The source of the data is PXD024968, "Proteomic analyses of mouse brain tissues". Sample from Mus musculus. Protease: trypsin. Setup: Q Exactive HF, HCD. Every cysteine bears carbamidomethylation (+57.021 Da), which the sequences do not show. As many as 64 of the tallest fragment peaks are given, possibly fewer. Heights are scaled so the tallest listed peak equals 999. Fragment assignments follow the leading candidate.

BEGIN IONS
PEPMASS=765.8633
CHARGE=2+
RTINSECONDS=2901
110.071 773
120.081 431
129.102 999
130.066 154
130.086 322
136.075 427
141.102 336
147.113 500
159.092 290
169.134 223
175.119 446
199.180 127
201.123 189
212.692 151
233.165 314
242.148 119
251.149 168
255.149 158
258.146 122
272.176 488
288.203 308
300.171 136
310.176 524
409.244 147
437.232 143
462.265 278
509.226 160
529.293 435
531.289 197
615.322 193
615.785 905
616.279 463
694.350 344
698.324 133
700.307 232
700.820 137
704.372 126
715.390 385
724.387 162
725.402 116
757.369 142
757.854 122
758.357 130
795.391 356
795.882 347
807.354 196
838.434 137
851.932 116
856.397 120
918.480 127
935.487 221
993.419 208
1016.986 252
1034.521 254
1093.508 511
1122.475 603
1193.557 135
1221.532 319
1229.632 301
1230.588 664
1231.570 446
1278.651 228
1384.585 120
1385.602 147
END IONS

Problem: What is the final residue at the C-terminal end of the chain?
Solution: Residue: lysine (K).

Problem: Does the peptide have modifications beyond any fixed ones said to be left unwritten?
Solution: Negative.

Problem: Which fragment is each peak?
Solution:
  120.08 imm F
  129.10 y1-H2O
  130.09 y1-NH3
  136.08 imm Y
  147.11 y1
  159.09 imm W
  310.18 y2
  409.24 y3
  615.79 y9++
  807.35 b7
  1122.48 b9
  1193.56 a10
  1221.53 b10

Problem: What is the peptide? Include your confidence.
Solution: GRSFMNNWEVYK
Chance of being right: 0.99

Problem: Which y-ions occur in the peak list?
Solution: y1, y2, y3 and y9.

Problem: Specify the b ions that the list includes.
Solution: b7, b9 and b10.

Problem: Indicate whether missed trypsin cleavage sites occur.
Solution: Cleavage was missed after R2, for a total of 1.

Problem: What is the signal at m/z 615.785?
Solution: The signal at m/z 615.785 corresponds to y9++, namely the last 9 residues (FMNNWEVYK), charge 2+.